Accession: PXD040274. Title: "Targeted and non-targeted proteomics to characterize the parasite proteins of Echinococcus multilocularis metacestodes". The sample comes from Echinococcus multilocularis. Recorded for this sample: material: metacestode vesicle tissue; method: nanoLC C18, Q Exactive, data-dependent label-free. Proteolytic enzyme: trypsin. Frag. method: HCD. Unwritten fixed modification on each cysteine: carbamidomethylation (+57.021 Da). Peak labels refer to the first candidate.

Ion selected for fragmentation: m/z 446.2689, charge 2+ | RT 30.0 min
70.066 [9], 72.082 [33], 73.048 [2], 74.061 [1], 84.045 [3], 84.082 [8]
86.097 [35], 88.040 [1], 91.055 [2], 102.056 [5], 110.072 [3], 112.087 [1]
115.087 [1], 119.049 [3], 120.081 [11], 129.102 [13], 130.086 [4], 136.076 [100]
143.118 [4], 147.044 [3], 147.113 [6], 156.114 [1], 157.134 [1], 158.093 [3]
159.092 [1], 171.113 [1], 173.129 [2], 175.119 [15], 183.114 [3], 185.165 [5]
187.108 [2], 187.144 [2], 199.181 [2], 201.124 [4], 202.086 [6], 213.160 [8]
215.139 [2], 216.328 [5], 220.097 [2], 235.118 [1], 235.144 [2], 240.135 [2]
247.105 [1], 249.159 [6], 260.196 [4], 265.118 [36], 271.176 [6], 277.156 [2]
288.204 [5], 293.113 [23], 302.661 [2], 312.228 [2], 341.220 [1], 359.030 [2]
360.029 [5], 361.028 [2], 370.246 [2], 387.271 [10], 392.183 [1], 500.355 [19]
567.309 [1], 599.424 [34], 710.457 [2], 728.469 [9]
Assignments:
ion	m/z
y1	175.119
y2	288.204
y3	387.271
y4	500.355
y5	599.424
y6	728.469
b2	293.113
b3	392.183
y1-NH3	158.093
y2-NH3	271.176
y3-NH3	370.246
y6-H2O	710.457
a2	265.118
internal VL-CO	185.165
internal VL	213.160
internal VLV	312.228
V immonium	72.082
E-H2O immonium	84.045
L/I immonium	86.097
E immonium	102.056
R-NH3 immonium	112.087
Y immonium	136.076
Best candidate: YEVLVLR (confidence 99%)
Molecular formula: C42H70N10O11; Share of listed intensity explained: 72%; Cleavages seen: 6 of 6; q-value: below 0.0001; Protein match: Uncharacterized protein (EmuJ_000127000, A0A087VZ45); Organism: Echinococcus multilocularis; Precursor neutral mass: 890.523 Da; Residues the ladder does not order: none